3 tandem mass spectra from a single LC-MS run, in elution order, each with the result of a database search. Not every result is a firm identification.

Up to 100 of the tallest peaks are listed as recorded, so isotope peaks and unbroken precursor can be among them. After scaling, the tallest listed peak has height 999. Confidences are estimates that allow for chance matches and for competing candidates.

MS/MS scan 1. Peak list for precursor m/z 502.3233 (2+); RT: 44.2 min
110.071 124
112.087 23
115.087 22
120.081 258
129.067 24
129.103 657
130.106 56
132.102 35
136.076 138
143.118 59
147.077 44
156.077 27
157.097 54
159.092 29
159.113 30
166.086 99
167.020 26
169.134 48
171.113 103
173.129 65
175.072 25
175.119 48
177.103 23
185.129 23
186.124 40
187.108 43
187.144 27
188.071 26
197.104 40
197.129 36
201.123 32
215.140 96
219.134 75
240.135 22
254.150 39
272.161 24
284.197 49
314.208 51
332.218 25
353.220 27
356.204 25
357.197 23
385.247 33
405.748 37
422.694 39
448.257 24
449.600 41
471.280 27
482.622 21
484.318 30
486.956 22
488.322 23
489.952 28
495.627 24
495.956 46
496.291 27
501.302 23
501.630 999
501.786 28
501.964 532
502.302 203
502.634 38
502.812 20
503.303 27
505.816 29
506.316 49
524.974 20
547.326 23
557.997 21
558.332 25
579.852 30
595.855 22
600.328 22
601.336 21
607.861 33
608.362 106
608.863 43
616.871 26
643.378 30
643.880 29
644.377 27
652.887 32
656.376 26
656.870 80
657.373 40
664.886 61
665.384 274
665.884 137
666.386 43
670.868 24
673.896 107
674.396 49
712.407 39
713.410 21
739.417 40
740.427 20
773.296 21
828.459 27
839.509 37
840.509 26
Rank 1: none found

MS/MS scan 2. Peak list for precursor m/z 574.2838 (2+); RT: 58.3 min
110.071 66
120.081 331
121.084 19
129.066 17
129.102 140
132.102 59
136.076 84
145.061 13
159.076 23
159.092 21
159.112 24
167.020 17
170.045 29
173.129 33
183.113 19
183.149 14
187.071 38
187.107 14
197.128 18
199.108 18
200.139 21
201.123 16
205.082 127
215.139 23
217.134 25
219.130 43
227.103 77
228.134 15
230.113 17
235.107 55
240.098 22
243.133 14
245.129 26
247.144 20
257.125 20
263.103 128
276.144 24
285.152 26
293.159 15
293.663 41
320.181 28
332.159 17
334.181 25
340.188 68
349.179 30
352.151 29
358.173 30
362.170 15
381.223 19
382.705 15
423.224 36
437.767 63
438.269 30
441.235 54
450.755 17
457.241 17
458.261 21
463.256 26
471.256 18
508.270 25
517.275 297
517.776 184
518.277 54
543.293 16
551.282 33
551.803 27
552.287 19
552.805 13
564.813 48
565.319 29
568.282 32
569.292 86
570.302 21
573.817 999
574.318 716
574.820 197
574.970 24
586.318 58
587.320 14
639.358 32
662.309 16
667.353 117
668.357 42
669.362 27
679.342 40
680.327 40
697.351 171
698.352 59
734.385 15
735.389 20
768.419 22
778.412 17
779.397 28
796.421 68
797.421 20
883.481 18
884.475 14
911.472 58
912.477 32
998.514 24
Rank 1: PELTQQVFDA (confidence 99%)
Fragment matches: 205.08 is y(2); 352.15 is y(3); 227.10 is b(2); 340.19 is b(3); 441.24 is b(4); 569.29 is b(5); 697.35 is b(6); 796.42 is b(7); 187.07 is y(2)-H2O; 423.22 is b(4)-H2O; 551.28 is b(5)-H2O; 679.34 is b(6)-H2O; 680.33 is b(6)-NH3; 778.41 is b(7)-H2O; 779.40 is b(7)-NH3; 199.11 is a(2); 358.17 is internal TQQ; 362.17 is internal VFD; 457.24 is internal TQQV; 471.26 is internal LTQQ; 120.08 is imm(F); 121.08 is imm(F)+i; 552.29 is b(5)-H2O+i; 698.35 is b(6)+i; 797.42 is b(7)+i

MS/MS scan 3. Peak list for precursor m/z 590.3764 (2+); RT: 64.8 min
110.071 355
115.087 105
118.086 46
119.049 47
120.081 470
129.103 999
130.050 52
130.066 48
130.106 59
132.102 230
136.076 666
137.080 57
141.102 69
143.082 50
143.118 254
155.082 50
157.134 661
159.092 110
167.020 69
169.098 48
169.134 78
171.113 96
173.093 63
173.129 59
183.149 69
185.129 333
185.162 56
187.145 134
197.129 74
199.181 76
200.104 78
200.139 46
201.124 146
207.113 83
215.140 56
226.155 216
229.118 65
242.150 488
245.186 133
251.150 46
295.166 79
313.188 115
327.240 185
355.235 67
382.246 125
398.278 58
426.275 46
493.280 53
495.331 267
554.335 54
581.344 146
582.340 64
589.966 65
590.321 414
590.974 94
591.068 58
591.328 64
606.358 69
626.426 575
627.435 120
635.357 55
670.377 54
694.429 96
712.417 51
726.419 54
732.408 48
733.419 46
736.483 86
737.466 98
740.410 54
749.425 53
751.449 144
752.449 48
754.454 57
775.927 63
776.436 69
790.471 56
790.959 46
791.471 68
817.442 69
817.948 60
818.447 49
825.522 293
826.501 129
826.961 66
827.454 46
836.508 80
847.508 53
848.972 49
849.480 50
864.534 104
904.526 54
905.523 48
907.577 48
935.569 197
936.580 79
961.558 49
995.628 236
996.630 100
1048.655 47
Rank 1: ALGIAQPKGVLL (confidence 98%)
Fragment matches: 132.10 is y(1); 245.19 is y(2); 626.43 is y(6); 825.52 is y(8); 995.63 is y(10); 185.13 is b(2); 242.15 is b(3); 355.24 is b(4); 426.28 is b(5); 554.34 is b(6); 836.51 is b(9); 935.57 is b(10); 1048.66 is b(11); 157.13 is a(2); 327.24 is a(4); 398.28 is a(5); 907.58 is a(10); 313.19 is internal IAQ; 382.25 is internal PKGV; 495.33 is internal PKGVL; 627.44 is y(6)+i; 936.58 is b(10)+i; 996.63 is y(10)+i

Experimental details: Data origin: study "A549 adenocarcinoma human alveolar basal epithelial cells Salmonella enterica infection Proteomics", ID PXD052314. Species listed for the study: Escherichia coli and Homo sapiens. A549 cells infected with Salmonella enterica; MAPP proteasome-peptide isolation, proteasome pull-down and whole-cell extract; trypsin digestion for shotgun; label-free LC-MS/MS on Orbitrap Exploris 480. Sample conditions: strain: A549; material: cells. Which protease was used? None; the peptides were measured undigested. Acquisition: HCD on Orbitrap Exploris 480.